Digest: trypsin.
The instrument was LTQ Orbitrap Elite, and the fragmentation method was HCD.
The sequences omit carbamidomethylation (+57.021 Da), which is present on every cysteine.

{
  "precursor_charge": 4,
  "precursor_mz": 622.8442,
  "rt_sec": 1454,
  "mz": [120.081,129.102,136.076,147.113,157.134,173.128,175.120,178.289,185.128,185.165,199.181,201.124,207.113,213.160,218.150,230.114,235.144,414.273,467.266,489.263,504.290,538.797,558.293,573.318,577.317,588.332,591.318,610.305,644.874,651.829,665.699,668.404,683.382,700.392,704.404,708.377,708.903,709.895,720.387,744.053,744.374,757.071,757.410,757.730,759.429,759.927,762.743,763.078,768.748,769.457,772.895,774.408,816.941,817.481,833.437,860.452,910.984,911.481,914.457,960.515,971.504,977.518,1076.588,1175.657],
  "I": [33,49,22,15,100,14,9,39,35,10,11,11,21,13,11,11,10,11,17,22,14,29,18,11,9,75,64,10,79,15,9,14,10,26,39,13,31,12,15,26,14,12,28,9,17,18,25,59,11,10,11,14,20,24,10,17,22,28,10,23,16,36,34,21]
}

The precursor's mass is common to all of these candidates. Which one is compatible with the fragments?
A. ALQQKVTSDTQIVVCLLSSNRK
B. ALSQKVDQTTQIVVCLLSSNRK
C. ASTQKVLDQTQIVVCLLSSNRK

A

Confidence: firm, 99%
Ion assignments:
| m/z | ion |
|---|---|
| 157.134 | a(2) |
| 644.874 | y(11)^2 |
| 588.332 | y(10)^2 |
| 591.318 | y(5) |
| 129.102 | y(1)-H2O |
| 704.404 | y(6) |
| 977.518 | y(8) |
| 185.128 | b(2) |
| 1076.588 | y(9) |
| 708.903 | y(12)^2 |
| 538.797 | y(9)^2 |
| 911.481 | y(16)^2 M+1 |
| 700.392 | y(12)-NH3^2 |
| 817.481 | y(7) |
| 960.515 | y(17)^2 |
| 489.263 | y(8)^2 |
| 910.984 | y(16)^2 |
| 1175.657 | y(10) |
| 816.941 | y(14)^2 |
| 759.927 | y(13)^2 M+1 |
| 860.452 | y(15)^2 |
| 759.429 | y(13)^2 |
| 147.113 | y(1) |
| 173.128 | VT-CO internal |
| 668.404 | b(6) |
| 504.290 | y(4) |
| 213.160 | IV internal |
| 230.114 | TQ internal |
| 201.124 | VT internal |
| 768.748 | y(20)^3 |
| 769.457 | b(7) |
| 185.165 | IV-CO internal |
| 683.382 | y(18)^3 |